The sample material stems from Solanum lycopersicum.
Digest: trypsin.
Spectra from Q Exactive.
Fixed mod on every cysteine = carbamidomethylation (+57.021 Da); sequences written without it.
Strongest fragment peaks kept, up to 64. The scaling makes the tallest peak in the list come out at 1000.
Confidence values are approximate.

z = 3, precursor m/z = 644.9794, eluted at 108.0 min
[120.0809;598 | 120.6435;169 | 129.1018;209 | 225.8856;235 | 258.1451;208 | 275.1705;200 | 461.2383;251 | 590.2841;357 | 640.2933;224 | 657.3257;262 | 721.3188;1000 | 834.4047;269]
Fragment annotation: 275.1705: y2+, 461.2383: y4+, 590.2841: y5+, 721.3188: y6+, 834.4047: y7+, 657.3257: b6+, 129.1018: y1-H2O+, 258.1451: y2-NH3+, 640.2933: b6-NH3+
Peptide call: DSINNLIEEAIMEADQK
Chance of being right: 90%
Formula: C80H133N21O32S
Error: +0.9 ppm
From protein: Fatty acid hydroxylase domain-containing protein (A0A3Q7EJF6)
Protein positions: 380-396
Organism: Solanum lycopersicum
Order taken from the database: D1-L6, I7-A10, A14-D15, Q16-K17